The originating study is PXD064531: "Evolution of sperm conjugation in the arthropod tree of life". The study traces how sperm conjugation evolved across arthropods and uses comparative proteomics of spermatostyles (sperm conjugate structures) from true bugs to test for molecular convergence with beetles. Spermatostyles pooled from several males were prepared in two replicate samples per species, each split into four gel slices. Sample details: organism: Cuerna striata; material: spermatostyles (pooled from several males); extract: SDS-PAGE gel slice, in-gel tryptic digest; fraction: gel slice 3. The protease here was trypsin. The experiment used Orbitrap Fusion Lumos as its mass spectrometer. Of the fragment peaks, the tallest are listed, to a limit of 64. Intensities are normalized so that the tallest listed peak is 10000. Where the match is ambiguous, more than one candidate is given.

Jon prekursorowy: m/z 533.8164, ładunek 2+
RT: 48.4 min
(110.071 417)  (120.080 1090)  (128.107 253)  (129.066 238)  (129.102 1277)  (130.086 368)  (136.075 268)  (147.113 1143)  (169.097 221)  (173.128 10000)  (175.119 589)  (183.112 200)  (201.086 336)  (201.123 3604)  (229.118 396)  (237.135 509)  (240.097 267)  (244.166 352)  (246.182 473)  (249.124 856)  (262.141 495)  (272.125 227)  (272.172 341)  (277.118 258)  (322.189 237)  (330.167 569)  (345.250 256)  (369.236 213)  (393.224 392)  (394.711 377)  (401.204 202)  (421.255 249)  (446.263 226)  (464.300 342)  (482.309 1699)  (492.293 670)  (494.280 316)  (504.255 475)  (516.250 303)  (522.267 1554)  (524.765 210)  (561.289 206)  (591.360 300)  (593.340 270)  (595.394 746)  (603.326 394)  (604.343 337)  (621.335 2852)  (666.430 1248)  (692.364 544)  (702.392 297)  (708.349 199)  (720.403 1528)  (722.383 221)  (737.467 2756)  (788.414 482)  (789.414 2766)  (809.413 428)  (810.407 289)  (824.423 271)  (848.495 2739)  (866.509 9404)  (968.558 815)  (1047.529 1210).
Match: TVEAAIHVVK
P(correct): 0.99
PTMs: none | Formula: C48H83N13O14 | Monoisotopic mass: 1065.6182 Da | Share of listed intensity explained: 64% | Bond coverage: 8 of 9 | Protein match: Arginase (g.10894, A0A1B6F130) | Position in protein: 175-184
Marked peaks:
(110.071 417)[Imm-H]  (120.080 1090)[?]  (128.107 253)[?]  (129.066 238)[?]  (129.102 1277)[y(1)-H2O]  (130.086 368)[y(1)-NH3]  (136.075 268)[?]  (147.113 1143)[y(1)]  (169.097 221)[?]  (173.128 10000)[a(2)]  (175.119 589)[?]  (183.112 200)[b(2)-H2O]  (201.086 336)[int EA]  (201.123 3604)[b(2)]  (229.118 396)[int VE]  (237.135 509)[int HV]  (240.097 267)[?]  (244.166 352)[?]  (246.182 473)[y(2)]  (249.124 856)[?]  (262.141 495)[?]  (272.125 227)[int EAA]  (272.172 341)[?]  (277.118 258)[?]  (322.189 237)[int AIH]  (330.167 569)[b(3)]  (345.250 256)[y(3)]  (369.236 213)[y(7)(2+)]  (393.224 392)[int AAIH]  (394.711 377)[?]  (401.204 202)[b(4)]  (421.255 249)[int AIHV]  (446.263 226)[?]  (464.300 342)[y(4)-H2O]  (482.309 1699)[y(4)]  (492.293 670)[?]  (494.280 316)[?]  (504.255 475)[?]  (516.250 303)[?]  (522.267 1554)[?]  (524.765 210)[?]  (561.289 206)[?]  (591.360 300)[?]  (593.340 270)[?]  (595.394 746)[y(5)]  (603.326 394)[?]  (604.343 337)[?]  (621.335 2852)[?]  (666.430 1248)[y(6)]  (692.364 544)[?]  (702.392 297)[?]  (708.349 199)[?]  (720.403 1528)[?]  (722.383 221)[b(7)]  (737.467 2756)[y(7)]  (788.414 482)[?]  (789.414 2766)[?]  (809.413 428)[?]  (810.407 289)[?]  (824.423 271)[?]  (848.495 2739)[y(8)-H2O]  (866.509 9404)[y(8)]  (968.558 815)[?]  (1047.529 1210)[?].